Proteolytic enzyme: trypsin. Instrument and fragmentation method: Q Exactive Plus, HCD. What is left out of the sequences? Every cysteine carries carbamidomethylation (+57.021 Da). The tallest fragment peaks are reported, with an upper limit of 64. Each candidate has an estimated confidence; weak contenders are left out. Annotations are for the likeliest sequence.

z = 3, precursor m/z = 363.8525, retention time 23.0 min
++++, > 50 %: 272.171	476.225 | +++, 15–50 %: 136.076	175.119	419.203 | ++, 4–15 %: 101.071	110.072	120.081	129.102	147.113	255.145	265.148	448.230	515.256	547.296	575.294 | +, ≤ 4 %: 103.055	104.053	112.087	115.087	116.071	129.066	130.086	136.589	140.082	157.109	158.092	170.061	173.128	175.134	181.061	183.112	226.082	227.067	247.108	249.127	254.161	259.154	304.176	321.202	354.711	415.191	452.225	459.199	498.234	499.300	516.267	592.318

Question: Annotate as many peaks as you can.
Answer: 175.119 -> y1 +R, 272.171 -> y2 +P, 136.589 -> y2(2+), 515.256 -> y4 +QD, 304.176 -> b2 +RF, 419.203 -> b3 +D, 476.225 -> b4 +G, 575.294 -> b5 +V, 157.109 -> y1-H2O, 158.092 -> y1-NH3, 254.161 -> y2-H2O, 255.145 -> y2-NH3, 498.234 -> y4-NH3, 249.127 -> y4-H2O(2+), 459.199 -> b4-NH3, 448.230 -> a4, 547.296 -> a5, 101.071 -> Imm-Q, 112.087 -> Imm-R-NH3, 120.081 -> Imm-F

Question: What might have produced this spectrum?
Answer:
* RFDGVQDPR [secure, 99%]

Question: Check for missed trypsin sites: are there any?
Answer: Cleavage did not occur after R1; the total is 1.